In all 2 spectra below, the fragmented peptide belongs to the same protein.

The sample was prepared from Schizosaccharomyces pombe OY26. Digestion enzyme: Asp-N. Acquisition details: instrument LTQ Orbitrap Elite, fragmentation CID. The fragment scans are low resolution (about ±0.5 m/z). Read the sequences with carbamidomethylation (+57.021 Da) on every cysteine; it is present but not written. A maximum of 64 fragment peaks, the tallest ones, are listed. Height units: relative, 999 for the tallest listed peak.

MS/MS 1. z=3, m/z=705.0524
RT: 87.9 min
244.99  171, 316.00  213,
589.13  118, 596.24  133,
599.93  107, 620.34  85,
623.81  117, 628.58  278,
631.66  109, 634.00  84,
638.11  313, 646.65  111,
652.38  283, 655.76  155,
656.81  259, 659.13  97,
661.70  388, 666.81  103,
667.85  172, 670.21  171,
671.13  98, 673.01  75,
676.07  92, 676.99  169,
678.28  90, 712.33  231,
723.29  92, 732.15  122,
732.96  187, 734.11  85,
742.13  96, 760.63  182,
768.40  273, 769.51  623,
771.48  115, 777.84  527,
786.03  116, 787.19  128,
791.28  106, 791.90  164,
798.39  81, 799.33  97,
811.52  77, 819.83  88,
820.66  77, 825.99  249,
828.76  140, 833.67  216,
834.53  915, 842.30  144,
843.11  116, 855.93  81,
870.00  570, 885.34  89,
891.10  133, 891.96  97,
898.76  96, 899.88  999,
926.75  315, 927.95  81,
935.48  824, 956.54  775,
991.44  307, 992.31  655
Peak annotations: {"956.54": "y8", "742.13": "y12²⁺", "777.84": "y13²⁺ +A", "899.88": "y15²⁺ +ML", "935.48": "y16²⁺ +A", "244.99": "b2 +DE", "316.00": "b3 +A", "786.03": "b13²⁺", "842.30": "b14²⁺ +L", "991.44": "b17²⁺ +INA", "661.70": "b17³⁺", "811.52": "y7-NH3"}
What it could be: {"DEAMLALREKQRELINAI": "99%"}

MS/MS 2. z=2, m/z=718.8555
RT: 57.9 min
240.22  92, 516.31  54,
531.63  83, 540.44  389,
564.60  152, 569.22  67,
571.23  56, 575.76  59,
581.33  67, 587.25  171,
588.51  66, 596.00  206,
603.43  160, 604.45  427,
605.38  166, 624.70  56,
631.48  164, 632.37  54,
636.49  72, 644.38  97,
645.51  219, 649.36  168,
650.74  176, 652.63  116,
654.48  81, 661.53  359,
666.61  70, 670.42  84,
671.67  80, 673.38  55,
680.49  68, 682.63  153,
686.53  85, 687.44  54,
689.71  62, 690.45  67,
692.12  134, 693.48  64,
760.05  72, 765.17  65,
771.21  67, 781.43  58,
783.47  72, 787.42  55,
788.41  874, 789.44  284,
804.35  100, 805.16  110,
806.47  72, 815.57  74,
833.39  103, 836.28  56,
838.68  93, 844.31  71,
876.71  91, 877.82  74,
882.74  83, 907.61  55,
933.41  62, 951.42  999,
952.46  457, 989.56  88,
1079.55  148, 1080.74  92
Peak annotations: {"604.45": "y5", "788.41": "y7 +AI", "951.42": "y8 +Y", "1079.55": "y9 +K", "540.44": "y9²⁺", "661.53": "y11²⁺ +LE", "649.36": "b5", "833.39": "b7 +AI", "989.56": "b8 +R", "645.51": "b11²⁺ +GNE", "587.25": "y5-NH3", "933.41": "y8-H2O", "596.00": "y10-H2O²⁺", "815.57": "b7-H2O", "605.38": "y5 iso1", "789.44": "y7 iso1", "952.46": "y8 iso1", "1080.74": "y9 iso1"}
What it could be: {"DLEKYAIRGNEE": "99%"}

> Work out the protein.
RNA cytidine acetyltransferase (nat10, P87115).

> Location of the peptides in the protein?
DEAMLALREKQRELINAI (953-970), DLEKYAIRGNEE (971-982).

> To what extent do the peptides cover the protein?
Coverage: 30 of 1033 residues, 3%.